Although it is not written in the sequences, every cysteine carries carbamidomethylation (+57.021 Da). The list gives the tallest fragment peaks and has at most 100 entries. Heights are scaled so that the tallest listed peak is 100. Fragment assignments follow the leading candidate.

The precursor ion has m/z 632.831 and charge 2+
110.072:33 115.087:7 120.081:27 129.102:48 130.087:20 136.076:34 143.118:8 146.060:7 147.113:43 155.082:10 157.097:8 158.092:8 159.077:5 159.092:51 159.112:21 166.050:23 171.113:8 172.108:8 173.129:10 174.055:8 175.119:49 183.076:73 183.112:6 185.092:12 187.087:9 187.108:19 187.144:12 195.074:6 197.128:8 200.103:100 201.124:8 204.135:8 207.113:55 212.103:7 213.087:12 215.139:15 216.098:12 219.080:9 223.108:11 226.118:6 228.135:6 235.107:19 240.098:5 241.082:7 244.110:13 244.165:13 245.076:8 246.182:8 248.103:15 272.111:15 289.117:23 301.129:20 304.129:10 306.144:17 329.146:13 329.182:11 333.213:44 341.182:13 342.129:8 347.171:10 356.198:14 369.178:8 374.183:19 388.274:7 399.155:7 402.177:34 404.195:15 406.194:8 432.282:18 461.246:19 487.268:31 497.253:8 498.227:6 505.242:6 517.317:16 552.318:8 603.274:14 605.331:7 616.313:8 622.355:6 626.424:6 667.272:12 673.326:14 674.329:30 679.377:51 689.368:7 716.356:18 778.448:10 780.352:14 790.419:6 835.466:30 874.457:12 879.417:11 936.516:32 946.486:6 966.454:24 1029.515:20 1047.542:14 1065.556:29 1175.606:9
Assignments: 147.113: y1 +K, 246.182: y2 +V, 333.213: y3 +S, 432.282: y4 +V, 622.355: y5 +W(kyn), 679.377: y6 +G, 778.448: y7 +V, 835.466: y8 +G, 936.516: y9 +T, 1065.556: y10 +E, 200.103: b2 +AQ, 329.146: b3 +E, 129.102: y1-H2O, 130.087: y1-NH3, 605.331: y5-NH3, 1047.542: y10-H2O, 1175.606: y11-H2O, 183.076: b2-NH3, 172.108: a2, 347.171: internal VGW(kyn), 404.195: internal GVGW(kyn), 159.092: imm. W
Top candidate: AQETGVGW(kyn)VSVK
P(correct): 90%
Molecular formula: C55H89N15O19
Monoisotopic mass: 1263.6459 Da
Bond coverage: 10 of 11
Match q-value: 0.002
Precursor neutral mass: 1263.647 Da
Order not shown by the fragments: A1-Q2

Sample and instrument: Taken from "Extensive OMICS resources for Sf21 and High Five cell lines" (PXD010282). The study's record names Spodoptera frugiperda and Trichoplusia ni. Experimental condition: strain: Sf21; material: cells; extract: tryptic peptides, high pH reversed-phase prefractionated; method: MaxQuant Andromeda peak list, HCD FTMS. Digestion protease: trypsin. Note that fragments of known charge are reported as if singly charged.